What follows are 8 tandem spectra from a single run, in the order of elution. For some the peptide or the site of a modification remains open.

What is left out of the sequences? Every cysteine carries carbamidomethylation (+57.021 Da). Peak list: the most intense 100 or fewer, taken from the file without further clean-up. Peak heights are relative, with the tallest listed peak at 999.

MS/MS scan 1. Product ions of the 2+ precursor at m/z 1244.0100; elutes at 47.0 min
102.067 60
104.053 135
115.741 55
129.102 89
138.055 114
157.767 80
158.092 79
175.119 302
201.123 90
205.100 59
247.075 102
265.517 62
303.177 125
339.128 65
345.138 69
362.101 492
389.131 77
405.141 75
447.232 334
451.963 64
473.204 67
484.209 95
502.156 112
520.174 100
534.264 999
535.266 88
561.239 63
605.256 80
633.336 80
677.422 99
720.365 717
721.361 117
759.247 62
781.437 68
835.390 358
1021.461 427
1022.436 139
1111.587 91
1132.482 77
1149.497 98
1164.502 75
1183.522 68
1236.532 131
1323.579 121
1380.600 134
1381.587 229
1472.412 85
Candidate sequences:
#1 GTMDDISQ[+0.9840]EEGSSQGEDSVSGSQR: 0.55
#2 GTMDDISQEEGSSQGEDSVSGSQR at M+1: 0.45
Deamidation and a 13C precursor both add about 1 Da.
Fragment annotation for the first candidate:
y1 175.12
y2 303.18
y4 447.23
y5 534.26
y6 633.34
y7 720.37
y8 835.39
y10 1021.46
y11 1149.50
y12 1236.53
y13 1323.58
y14 1380.60
b4 405.14
b5 520.17
y1-NH3 158.09
y11-NH3 1132.48
b5-H2O 502.16
IS internal 201.12
MD internal 247.08
MDD internal 362.10
GEDS internal 389.13
immonium M 104.05
y5 iso1 535.27

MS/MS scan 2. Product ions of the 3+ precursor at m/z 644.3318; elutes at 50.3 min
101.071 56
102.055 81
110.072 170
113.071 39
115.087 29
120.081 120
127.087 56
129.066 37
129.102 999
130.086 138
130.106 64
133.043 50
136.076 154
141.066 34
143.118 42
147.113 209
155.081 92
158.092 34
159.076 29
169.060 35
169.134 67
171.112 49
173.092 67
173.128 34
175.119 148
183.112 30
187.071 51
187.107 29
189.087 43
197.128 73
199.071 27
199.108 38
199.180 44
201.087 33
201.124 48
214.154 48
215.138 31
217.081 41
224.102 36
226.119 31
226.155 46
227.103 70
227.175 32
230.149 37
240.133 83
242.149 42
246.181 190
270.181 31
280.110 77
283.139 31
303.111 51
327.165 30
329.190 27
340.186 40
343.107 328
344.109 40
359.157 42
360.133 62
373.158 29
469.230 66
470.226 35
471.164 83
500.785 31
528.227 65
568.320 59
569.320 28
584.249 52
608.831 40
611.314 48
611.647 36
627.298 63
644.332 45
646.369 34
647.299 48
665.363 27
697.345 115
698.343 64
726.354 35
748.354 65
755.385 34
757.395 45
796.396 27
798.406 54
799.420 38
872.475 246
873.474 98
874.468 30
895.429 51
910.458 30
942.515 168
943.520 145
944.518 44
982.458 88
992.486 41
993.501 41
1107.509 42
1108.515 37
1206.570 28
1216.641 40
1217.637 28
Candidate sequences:
#1 [+43.0058]-EGMQLISEKPETEAVVK: 0.99
PTMs: carbamylation on the N-terminus
Theoretical neutral mass: 1929.9717 Da
Residues whose order the peaks leave open: E1-L5, S7-E8, P10-E11, T12-A14
Fragment annotation:
y1 147.11
y2 246.18
y3++ 173.13
y6 646.37
y8 872.48
y9++ 500.79
y11 1216.64
y11++ 608.83
y12++ 665.36
y1-H2O 129.10
y1-NH3 130.09
b3-H2O 343.11
b4-H2O 471.16
b5-H2O 584.25
b6-H2O 697.35
precursor+++ 644.33
AVV internal 270.18
PETEA internal 528.23
PETEAV internal 627.30
immonium Q 101.07
immonium E 102.06
y1-H2O iso1 130.11
b3-H2O iso1 344.11
b6-H2O iso1 698.34
y8 iso1 873.47
y11 iso1 1217.64

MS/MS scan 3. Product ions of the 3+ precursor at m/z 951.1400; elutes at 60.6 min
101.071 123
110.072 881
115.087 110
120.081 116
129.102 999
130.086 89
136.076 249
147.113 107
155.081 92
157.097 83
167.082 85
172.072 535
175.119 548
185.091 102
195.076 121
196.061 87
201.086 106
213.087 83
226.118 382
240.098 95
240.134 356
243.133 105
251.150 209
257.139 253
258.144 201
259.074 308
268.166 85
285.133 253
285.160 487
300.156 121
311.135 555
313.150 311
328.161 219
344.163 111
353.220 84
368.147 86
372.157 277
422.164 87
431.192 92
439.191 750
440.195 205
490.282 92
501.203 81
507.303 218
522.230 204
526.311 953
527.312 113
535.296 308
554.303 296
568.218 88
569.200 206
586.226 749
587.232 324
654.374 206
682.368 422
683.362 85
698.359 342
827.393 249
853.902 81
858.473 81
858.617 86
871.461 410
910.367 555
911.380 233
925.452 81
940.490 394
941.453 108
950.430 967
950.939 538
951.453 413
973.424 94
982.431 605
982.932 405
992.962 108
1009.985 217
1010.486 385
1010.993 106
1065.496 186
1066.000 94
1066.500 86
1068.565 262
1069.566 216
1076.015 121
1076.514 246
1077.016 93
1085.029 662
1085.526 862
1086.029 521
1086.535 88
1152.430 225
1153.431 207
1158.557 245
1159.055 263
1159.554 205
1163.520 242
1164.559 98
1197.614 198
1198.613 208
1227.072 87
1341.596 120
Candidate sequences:
#1 GNLLHFPSSQGEEEKEKLEGDHTIR at M+1: 0.90
PTMs: none
Theoretical neutral mass: 2849.3944 Da
Residues whose order the peaks leave open: G1-N2, P7-S8, S9-K15, G20-D21, H22-I24
Fragment annotation:
y1 175.12
y4 526.31
y6 698.36
y7 827.39
y8 940.49
y9 1068.57
y10 1197.61
y17++ 992.96
y19++ 1085.03
y20++ 1158.56
y21++ 1227.07
b2 172.07
b3 285.16
b5 535.30
b6 682.37
y19-H2O++ 1076.02
y19-NH3++ 1076.51
a5 507.30
a6 654.37
LEG internal 300.16
immonium Q 101.07
immonium H 110.07
immonium F 120.08
y4 iso1 527.31
y9 iso1 1069.57
y19-NH3++ iso1 1077.02
y19++ iso1 1085.53
y19++ iso2 1086.03
y19++ iso3 1086.54
y20++ iso1 1159.06
y20++ iso2 1159.55
y10 iso1 1198.61

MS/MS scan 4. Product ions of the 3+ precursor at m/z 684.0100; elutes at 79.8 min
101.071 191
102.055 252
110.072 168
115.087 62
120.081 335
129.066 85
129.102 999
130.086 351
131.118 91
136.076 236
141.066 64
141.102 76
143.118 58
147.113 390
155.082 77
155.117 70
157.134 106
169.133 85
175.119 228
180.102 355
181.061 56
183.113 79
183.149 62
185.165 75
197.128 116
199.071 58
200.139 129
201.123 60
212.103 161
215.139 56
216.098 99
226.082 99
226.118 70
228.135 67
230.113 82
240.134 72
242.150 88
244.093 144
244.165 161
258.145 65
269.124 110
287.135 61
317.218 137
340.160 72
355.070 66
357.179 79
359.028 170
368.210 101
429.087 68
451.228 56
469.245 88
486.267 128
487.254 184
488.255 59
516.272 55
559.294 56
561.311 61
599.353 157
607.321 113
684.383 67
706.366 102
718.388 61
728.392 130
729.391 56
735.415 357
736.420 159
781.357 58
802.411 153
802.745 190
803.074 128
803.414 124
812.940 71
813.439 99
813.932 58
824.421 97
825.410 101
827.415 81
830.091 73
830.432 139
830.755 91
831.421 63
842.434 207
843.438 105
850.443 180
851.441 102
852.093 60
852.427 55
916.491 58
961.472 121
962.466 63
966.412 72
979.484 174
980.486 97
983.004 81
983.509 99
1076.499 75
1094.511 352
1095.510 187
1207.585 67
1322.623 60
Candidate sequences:
#1 KAGTQIENIDEDFRDGLK at M+1: 0.90
PTMs: none
Theoretical neutral mass: 2048.0174 Da
Residues whose order the peaks leave open: K1-A2, G3-Q5, F13-D15, G16-L17
Fragment annotation:
y1 147.11
y3 317.22
y6 735.42
y6++ 368.21
y7 850.44
y8 979.48
y9 1094.51
y10 1207.59
b2 200.14
b5 486.27
b6 599.35
b7 728.39
b8 842.43
y1-H2O 129.10
y1-NH3 130.09
y6-NH3 718.39
y8-H2O 961.47
y9-H2O 1076.50
b2-NH3 183.11
b3-NH3 240.13
b3-H2O++ 120.08
b5-NH3 469.25
b8-H2O 824.42
b8-NH3 825.41
AGT-H2O internal 212.10
AGT internal 230.11
GTQ-H2O internal 269.12
GTQ internal 287.14
IEN internal 357.18
immonium Q 101.07
immonium E 102.06
b7 iso1 729.39
y6 iso1 736.42
b8 iso1 843.44
y7 iso1 851.44
y8 iso1 980.49
y9 iso1 1095.51

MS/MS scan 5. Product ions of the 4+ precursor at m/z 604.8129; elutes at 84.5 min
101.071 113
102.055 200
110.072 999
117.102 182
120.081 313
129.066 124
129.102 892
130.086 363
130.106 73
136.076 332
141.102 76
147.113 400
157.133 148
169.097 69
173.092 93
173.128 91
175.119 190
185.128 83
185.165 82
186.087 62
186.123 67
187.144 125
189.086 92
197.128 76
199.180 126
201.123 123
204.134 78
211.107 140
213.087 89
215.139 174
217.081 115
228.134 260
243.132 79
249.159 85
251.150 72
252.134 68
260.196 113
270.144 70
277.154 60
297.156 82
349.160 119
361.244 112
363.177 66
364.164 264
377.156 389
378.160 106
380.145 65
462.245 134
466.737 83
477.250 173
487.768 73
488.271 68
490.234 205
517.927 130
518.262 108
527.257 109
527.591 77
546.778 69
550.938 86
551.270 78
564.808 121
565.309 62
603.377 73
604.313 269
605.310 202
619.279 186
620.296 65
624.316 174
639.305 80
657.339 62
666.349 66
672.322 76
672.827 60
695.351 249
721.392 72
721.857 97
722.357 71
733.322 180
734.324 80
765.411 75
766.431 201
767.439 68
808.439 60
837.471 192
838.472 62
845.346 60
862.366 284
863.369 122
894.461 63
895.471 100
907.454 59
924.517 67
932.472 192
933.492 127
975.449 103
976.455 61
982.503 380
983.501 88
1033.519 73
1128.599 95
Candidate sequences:
#1 [-17.0265]-QQHLENELKGQPGHAYLETLK: 0.99
PTMs: cyclisation to pyroglutamate on the N-terminus
Theoretical neutral mass: 2415.2183 Da
Residues whose order the peaks leave open: Q1-H3, G10-Q11, P12-G13, Y16-E18
Fragment annotation:
y1 147.11
y2 260.20
y3 361.24
y6 766.43
y7 837.47
y8++ 487.77
y10 1128.60
y10++ 564.81
y12++ 657.34
y13++ 721.39
b3 377.16
b4 490.23
b5 619.28
b6 733.32
b7 862.37
b8 975.45
b13++ 721.86
b14+++ 527.26
b15+++ 550.94
y1-H2O 129.10
y1-NH3 130.09
b7-NH3 845.35
a3 349.16
a4 462.25
PGHA internal 363.18
immonium Q 101.07
immonium E 102.06
immonium H 110.07
immonium Y 136.08
y1-H2O iso1 130.11
b3 iso1 378.16
y8++ iso1 488.27
b14+++ iso1 527.59
b15+++ iso1 551.27
y10++ iso1 565.31
b13++ iso1 722.36
b6 iso1 734.32
y6 iso1 767.44
y7 iso1 838.47
b7 iso1 863.37
b8 iso1 976.46

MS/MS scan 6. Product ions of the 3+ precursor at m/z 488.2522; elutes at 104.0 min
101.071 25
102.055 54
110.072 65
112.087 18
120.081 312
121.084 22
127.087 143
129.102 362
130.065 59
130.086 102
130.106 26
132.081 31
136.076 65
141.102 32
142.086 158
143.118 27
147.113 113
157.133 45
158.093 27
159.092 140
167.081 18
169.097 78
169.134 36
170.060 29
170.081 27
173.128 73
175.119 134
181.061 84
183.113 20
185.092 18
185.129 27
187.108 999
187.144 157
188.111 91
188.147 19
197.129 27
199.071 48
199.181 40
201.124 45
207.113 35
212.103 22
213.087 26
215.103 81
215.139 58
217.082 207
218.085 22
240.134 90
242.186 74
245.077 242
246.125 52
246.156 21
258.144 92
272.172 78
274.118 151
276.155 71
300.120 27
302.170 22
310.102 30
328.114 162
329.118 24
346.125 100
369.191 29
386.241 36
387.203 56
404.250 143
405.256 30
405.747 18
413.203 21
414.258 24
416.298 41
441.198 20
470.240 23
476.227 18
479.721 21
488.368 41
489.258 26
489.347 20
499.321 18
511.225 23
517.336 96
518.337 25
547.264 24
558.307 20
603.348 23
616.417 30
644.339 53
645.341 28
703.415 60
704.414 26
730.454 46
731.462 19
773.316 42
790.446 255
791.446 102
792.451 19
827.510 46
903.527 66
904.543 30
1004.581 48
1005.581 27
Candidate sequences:
#1 DVDETISWIKEK: 0.99
PTMs: none
Theoretical neutral mass: 1461.7351 Da
Residues whose order the peaks leave open: D1-V2, D3-E4
Fragment annotation:
y1 147.11
y2 276.16
y3 404.25
y4 517.34
y5 703.42
y6 790.45
y7 903.53
y8 1004.58
b2 215.10
y1-H2O 129.10
y1-NH3 130.09
y2-H2O 258.14
y3-H2O 386.24
y4-H2O 499.32
y9-H2O++ 558.31
a2 187.11
TIS internal 302.17
DET-H2O internal 328.11
DET internal 346.13
ISW-H2O internal 369.19
ISW internal 387.20
immonium E 102.06
immonium W 159.09
y1-H2O iso1 130.11
a2 iso1 188.11
DET-H2O internal iso1 329.12
y3 iso1 405.26
y4 iso1 518.34
y5 iso1 704.41
y6 iso1 791.45
y6 iso2 792.45
y8 iso1 1005.58

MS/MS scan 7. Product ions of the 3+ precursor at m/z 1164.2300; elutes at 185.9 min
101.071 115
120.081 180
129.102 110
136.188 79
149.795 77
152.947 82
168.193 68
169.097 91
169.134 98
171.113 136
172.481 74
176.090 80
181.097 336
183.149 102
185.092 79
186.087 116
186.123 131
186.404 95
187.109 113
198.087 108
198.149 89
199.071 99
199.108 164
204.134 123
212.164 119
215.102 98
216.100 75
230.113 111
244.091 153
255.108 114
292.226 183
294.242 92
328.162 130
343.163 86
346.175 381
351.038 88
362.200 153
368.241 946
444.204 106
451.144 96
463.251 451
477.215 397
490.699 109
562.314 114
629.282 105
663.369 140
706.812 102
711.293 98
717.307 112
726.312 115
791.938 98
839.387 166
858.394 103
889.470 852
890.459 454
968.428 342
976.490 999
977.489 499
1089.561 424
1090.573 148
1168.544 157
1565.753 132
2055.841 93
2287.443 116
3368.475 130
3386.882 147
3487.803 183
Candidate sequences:
#1 GISEDSHLESLQDVGQSAAPTFMISPETVTGTGK at M+1: 0.85
PTMs: none
Theoretical neutral mass: 3488.6617 Da
Residues whose order the peaks leave open: G1-I2, S3-H7, S10-L11, Q12-M23, P26-E27, G31-T32, G33-K34
Fragment annotation:
y2 204.13
y4 362.20
y5 463.25
y6 562.31
y7 663.37
y9 889.47
y10 976.49
y11 1089.56
b2 171.11
b7 726.31
b8 839.39
b9 968.43
b11 1168.54
y1-H2O 129.10
y2-H2O 186.12
y2-NH3 187.11
SAA internal 230.11
QDV internal 343.16
PTF internal 346.18
SLQD internal 444.20
PTFM internal 477.22
immonium Q 101.07
immonium F 120.08
y10 iso1 977.49
y11 iso1 1090.57

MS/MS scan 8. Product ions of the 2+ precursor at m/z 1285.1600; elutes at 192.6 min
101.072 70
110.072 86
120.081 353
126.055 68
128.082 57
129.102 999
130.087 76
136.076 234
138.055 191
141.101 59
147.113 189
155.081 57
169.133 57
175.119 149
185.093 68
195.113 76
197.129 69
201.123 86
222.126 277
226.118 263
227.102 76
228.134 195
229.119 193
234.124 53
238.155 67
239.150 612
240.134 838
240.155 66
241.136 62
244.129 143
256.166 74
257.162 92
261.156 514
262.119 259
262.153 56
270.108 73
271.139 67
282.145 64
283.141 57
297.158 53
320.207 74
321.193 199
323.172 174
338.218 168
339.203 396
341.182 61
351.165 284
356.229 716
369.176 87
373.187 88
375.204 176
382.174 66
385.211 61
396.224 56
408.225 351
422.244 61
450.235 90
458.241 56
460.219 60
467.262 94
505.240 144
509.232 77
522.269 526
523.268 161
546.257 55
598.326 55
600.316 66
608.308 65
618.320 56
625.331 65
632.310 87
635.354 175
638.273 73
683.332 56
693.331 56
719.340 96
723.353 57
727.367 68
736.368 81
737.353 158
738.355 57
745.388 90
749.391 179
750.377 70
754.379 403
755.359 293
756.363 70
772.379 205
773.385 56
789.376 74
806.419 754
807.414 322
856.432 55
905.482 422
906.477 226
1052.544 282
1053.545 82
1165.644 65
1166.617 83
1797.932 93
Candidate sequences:
#1 QKVEGTEPTTAFNLFVGNLNFNK at M+1: 0.80
#2 QKVEGTEPTTAFN[+0.9840]LFVGNLNFNK: 0.10
Deamidation and a 13C precursor both add about 1 Da.
Fragment annotation for the first candidate:
y1 147.11
y2 261.16
y3 408.23
y4 522.27
y5 635.35
y6 749.39
y7 806.42
y8 905.48
y9 1052.54
y10 1165.64
b2 257.16
b3 356.23
b7 772.38
y1-H2O 129.10
y1-NH3 130.09
y2-NH3 244.13
y4-NH3 505.24
y5-NH3 618.32
y7-NH3 789.38
b2-H2O 239.15
b2-NH3 240.13
b3-H2O 338.22
b3-NH3 339.20
b4-H2O 467.26
b6-H2O 625.33
b7-H2O 754.38
b7-NH3 755.36
b13-H2O++ 693.33
b14-NH3++ 750.38
a1 101.07
VE-CO internal 201.12
EP internal 227.10
NL internal 228.13
VE internal 229.12
FN-CO internal 234.12
FN internal 262.12
VGN internal 271.14
FNL internal 375.20
immonium F 120.08
b2-H2O iso1 240.16
b2-NH3 iso1 241.14
y4 iso1 523.27
b7-NH3 iso1 756.36
b7 iso1 773.39
y9 iso1 1053.55

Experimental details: Organism(s): Homo sapiens. Conditions of this sample: strain: primary human umbilical vein endothelial cells (HUVEC); material: cells; extract: nuclear protein fraction; treatment: untreated control; method: Q Exactive, data-dependent label-free. The digest was prepared with trypsin. Fragmentation was done with HCD.